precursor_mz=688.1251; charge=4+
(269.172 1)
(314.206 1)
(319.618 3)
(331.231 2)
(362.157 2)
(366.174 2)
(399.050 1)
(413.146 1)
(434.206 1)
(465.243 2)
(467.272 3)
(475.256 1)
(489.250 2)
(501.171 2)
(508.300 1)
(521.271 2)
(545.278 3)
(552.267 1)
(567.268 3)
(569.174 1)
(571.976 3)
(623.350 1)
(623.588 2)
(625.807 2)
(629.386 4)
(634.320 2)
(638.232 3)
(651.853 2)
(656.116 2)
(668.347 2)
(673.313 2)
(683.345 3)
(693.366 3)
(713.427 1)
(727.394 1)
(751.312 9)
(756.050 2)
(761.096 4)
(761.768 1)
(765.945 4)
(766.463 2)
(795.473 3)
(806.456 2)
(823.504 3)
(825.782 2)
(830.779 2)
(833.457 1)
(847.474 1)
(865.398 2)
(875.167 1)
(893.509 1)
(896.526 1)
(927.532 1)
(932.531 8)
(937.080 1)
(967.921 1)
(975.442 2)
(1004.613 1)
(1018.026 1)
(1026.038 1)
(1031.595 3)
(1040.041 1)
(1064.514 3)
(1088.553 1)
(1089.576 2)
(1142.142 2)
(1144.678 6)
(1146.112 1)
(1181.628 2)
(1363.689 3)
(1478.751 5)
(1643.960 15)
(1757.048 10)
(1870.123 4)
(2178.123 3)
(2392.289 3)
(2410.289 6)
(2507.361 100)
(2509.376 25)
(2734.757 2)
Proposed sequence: ELPEC[Carbamidomethyl]NHLLLSWLIVHLDHVIAK 99%
Mods: carbamidomethylation on C5; Elemental formula: C127H201N33O33S; Calculated mass: 2748.4785 Da; Share of listed intensity explained: 57%; Protein match: RalA-binding protein 1 (Ralbp1, Q62172); Species: Mus musculus
Annotated peaks: 314.21 y3-NH3, 331.23 y3, 366.17 internal HLD, 465.24 internal VHLD, 629.39 y11²⁺, 638.23 internal PEC[Carbamidomethyl]NH, 713.43 y12-H2O²⁺, 761.10 y19³⁺, 765.95 y13²⁺, 795.47 y7, 932.53 y8, 975.44 b8-H2O, 1026.04 b17-NH3²⁺, 1031.60 y9, 1144.68 y10, 1643.96 y14, 1757.05 y15, 1870.12 y16, 2392.29 y20-H2O, 2410.29 y20, 2507.36 y21

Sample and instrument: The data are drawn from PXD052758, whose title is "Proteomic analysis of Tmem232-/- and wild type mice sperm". The sample originates from Mus musculus. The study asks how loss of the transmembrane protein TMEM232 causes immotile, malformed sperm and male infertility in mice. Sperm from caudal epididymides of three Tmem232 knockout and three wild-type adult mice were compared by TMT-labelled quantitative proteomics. Recorded for this sample: material: sperm from caudal epididymis; time: 8 weeks old; multiplexed genotypes: Tmem232 knockout and wild type. Digestion protease: trypsin. Measurements were performed with timsTOF Pro as the instrument. Peaks come from MaxQuant's processed lists, in which most multiply charged fragments are given as 1+.